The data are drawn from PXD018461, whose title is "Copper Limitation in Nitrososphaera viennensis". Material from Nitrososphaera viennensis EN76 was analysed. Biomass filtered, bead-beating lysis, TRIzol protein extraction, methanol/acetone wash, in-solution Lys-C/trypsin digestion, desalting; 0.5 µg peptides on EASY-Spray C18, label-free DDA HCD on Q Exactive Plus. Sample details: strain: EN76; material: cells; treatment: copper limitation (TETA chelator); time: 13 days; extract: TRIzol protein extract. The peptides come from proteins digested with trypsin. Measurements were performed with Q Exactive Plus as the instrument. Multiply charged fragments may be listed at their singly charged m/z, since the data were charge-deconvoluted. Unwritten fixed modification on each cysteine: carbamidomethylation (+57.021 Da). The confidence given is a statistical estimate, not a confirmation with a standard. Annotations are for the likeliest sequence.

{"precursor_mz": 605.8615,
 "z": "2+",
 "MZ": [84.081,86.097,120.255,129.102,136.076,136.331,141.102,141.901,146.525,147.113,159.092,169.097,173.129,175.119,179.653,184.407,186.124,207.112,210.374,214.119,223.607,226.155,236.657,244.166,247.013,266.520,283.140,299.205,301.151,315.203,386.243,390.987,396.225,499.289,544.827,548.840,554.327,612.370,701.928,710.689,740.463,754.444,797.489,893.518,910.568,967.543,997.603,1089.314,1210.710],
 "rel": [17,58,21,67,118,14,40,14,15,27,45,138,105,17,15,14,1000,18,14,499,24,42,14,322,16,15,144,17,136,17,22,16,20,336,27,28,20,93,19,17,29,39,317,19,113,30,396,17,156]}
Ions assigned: 147.113 y1 +K, 244.166 y2 +P, 315.203 y3 +A, 499.289 y5 +PS, 612.370 y6 +L, 740.463 y7 +K, 797.489 y8 +G, 910.568 y9 +I, 997.603 y10 +S, 548.840 y11(2+) +V, 214.119 b2 +NV, 301.151 b3 +S, 129.102 y1-H2O, 226.155 y2-H2O, 283.140 b3-H2O, 396.225 b4-H2O, 186.124 a2, 1210.710 prec, 141.102 int. AP-CO, 169.097 int. AP, 299.205 int. IGK, 84.081 Imm-K-NH3, 86.097 Imm-L/I
Top candidate: NVSIGKLPSAPK
Certainty: 0.99
Mods: none | Species: Nitrososphaera viennensis